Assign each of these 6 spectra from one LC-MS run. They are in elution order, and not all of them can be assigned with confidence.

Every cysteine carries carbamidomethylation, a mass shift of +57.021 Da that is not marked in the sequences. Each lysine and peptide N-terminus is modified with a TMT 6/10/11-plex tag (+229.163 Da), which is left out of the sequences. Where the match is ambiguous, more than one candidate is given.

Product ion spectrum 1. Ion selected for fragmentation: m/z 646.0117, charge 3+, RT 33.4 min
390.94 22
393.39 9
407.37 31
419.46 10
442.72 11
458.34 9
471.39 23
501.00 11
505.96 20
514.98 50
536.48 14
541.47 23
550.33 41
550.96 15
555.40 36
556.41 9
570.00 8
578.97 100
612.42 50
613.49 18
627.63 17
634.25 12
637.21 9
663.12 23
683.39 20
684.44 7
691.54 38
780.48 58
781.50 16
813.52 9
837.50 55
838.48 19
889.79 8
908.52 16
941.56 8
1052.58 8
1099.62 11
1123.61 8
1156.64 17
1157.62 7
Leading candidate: RGSPGEAGSAGPAGPP[Oxidation]GLR
Chance of being right: 75%
What each peak is: y8(2+) (390.94); b6(2+) (407.37); y9(2+) (419.46); b7(2+) (442.72); y4 (458.34); b8(2+) (471.39); b9-18(2+) (505.96); b9(2+) (514.98); b10-18(2+) (541.47); b10(2+) (550.33); y5 (555.40); y5 isotope (556.41); b11-18(2+) (570.00); b11(2+) (578.97); y6 (612.42); y6 isotope (613.49); b12(2+) (627.63); b13(2+) (663.12); y7 (683.39); b5 (684.44); b14(2+) (691.54); y8 (780.48); y8 isotope (781.50); b6 (813.52); y9 (837.50); y9 isotope (838.48); y10 (908.52); b8 (941.56); y12 (1052.58); b10 (1099.62); y13 (1123.61); b11 (1156.64); b11 isotope (1157.62)

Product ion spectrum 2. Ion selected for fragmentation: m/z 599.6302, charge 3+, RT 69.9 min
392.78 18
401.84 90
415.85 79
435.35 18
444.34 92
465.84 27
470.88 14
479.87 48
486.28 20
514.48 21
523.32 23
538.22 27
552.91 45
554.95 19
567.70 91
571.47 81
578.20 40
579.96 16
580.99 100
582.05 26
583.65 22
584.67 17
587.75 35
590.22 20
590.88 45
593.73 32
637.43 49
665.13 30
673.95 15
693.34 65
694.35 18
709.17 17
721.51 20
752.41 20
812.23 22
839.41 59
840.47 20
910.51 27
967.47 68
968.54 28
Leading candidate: GTW[Trp->Kynurenin]DHGASDVSLYR
Chance of being right: 85%
Molecular formula: C75[13C]4H118N21[15N]O26
Precursor mass error: -0.2 ppm
From protein: Collagen alpha-1(XII) chain (Col12a1, Q60847)
What each peak is: b5(2+) (415.85); b6(2+) (444.34); b7-18(2+) or y12(3+) (470.88); b7(2+) (479.87); b8-18(2+) (514.48); b8(2+) (523.32); y4 (538.22); y10(2+) (552.91); b3 (578.20); b9(2+) (580.99); p-18(3+) (593.73); y5 (637.43); b11(2+) (673.95); b4 (693.34); b4 isotope (694.35); b12-18(2+) (721.51); y6 (752.41); b13(2+) or b5-18 (812.23); y7 (839.41); y7 isotope (840.47); y8 (910.51); y9 (967.47); y9 isotope (968.54)

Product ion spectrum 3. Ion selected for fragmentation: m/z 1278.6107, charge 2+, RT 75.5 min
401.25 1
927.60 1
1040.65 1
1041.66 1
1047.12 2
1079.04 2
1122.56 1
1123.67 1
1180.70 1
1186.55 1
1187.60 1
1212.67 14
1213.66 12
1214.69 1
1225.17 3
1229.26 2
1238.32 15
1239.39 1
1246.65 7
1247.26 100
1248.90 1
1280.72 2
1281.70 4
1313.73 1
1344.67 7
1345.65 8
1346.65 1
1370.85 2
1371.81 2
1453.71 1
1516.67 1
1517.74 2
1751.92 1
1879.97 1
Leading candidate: GNP[Oxidation]GPTGTIGDTGPP[Oxidation]GLQGM[Oxidation]P[Oxidation]GER
Chance of being right: 25%
Competing matches: GNP[Oxidation]GPTGTIGDTGP[Oxidation]P[Oxidation]GLQGMP[Oxidation]GER (5%)
These differ only in where the modification sits.
What each peak is (best match): b2 (401.25); b9 (1040.65); b9 isotope (1041.66); b11 (1212.67); b11 isotope (1213.66); b12 (1313.73); y13 (1344.67)

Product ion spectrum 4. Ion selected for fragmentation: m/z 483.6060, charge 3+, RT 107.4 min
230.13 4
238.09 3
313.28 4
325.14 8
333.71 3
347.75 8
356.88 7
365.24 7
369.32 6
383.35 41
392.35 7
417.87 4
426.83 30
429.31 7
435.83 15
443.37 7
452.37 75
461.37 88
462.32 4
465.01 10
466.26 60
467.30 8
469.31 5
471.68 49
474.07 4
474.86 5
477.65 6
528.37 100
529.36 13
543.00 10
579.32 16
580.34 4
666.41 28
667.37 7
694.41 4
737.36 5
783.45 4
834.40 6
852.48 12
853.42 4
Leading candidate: AAGVPSASITW[Trp->Kynurenin]R
Chance of being right: 90%
Molecular formula: C61[13C]4H106N17[15N]O19
Precursor mass error: -1.7 ppm
From protein: Basement membrane-specific heparan sulfate proteoglycan core protein (Hspg2, Q05793)
What each peak is: y5(2+) (333.71); b6-18(2+) (347.75); b6(2+) (356.88); y2 (365.24); y6(2+) (369.32); b7-18(2+) (383.35); b7(2+) (392.35); b8-18(2+) (426.83); b3 (429.31); b8(2+) (435.83); y8-18(2+) (452.37); y8(2+) (461.37); y3 (466.26); y3 isotope (467.30); b4 (528.37); b4 isotope (529.36); b10(2+) (543.00); y4 (579.32); y4 isotope (580.34); y5 (666.41); y5 isotope (667.37); b6-18 (694.41); y6 (737.36); b7 (783.45); b8-18 (852.48); b8-18 isotope (853.42)

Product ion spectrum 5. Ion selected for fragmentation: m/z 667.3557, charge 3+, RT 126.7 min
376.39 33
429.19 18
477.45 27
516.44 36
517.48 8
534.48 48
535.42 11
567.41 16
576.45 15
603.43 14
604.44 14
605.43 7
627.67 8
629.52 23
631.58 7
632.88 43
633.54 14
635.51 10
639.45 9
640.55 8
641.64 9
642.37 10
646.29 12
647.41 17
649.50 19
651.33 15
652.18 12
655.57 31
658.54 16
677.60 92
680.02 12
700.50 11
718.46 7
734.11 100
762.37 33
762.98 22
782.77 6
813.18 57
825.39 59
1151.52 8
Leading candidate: SFNQDCTSLAIGTK
Chance of being right: 90%
Molecular formula: C80[13C]8H144N20[15N]2O28S
Precursor mass error: +0.1 ppm
From protein: WD repeat domain phosphoinositide-interacting protein 1 (Wipi1, Q8R3E3)
What each peak is: y1 (376.39); y2 (477.45); y3 (534.48); y3 isotope (535.42); b8-18(2+) (576.45); y4-18 (629.52); b9-18(2+) (632.88); y4 (647.41); b10(2+) (677.60); y5-18 (700.50); y5 (718.46); b11(2+) (734.11); b12(2+) (762.37); b13(2+) (813.18); b8-18 (1151.52)

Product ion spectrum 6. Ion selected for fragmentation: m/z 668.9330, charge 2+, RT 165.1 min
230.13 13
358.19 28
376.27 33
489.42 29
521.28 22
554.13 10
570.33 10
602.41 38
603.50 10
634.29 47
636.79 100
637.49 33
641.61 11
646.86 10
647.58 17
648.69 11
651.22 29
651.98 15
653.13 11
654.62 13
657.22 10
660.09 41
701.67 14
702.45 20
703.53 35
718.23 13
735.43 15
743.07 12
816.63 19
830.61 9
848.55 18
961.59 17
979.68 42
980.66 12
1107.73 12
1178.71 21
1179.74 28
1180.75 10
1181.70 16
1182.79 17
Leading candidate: QYLTLLK
Chance of being right: 99%
Molecular formula: C58[13C]8H111N11[15N]2O15
Precursor mass error: -1.3 ppm
From protein: Fibrinogen beta chain (Fgb, Q8K0E8)
What each peak is: b1 (358.19); y1 (376.27); y2 (489.42); b2 (521.28); y3 (602.41); y3 isotope (603.50); b3 (634.29); p-18(2+) (660.09); y4 (703.53); b4 (735.43); y5 (816.63); b5 (848.55); b6 (961.59); y6 (979.68); y6 isotope (980.66)

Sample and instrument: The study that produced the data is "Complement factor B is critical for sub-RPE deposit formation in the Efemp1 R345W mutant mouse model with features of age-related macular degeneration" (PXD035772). The sample is from Mus musculus. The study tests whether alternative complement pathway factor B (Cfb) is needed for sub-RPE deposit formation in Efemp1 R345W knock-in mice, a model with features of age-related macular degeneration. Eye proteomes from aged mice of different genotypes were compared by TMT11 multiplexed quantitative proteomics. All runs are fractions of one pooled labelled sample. The digestion used trypsin. Spectra were recorded on Orbitrap Fusion Lumos using CID fragmentation. Fragments were measured at unit resolution, so match them within 0.5 m/z.